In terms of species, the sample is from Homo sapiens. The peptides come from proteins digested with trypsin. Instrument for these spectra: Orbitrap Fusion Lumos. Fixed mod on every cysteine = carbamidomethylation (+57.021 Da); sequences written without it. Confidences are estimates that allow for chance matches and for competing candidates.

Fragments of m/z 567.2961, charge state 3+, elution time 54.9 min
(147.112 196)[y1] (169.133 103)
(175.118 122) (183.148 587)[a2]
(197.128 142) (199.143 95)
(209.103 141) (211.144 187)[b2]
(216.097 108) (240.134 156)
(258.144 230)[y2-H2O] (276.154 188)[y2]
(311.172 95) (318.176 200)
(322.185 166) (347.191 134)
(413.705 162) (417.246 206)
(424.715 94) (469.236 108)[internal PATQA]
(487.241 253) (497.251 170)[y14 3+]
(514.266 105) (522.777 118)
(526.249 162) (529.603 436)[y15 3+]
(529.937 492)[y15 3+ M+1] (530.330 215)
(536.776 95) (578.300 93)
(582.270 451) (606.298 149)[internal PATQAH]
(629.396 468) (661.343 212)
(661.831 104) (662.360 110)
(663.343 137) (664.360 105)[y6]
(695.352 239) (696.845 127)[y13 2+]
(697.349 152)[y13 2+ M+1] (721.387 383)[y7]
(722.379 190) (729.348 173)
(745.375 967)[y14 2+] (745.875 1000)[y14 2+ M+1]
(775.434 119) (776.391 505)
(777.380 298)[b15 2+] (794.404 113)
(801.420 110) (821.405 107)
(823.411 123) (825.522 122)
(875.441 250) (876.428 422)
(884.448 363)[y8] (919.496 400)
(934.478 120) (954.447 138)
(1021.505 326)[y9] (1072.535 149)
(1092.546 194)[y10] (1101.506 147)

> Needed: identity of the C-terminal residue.
K, that is, lysine.

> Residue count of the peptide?
It has 16 residues.

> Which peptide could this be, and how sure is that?
LPPATQAHYGGAFLT[Formyl]K [90%]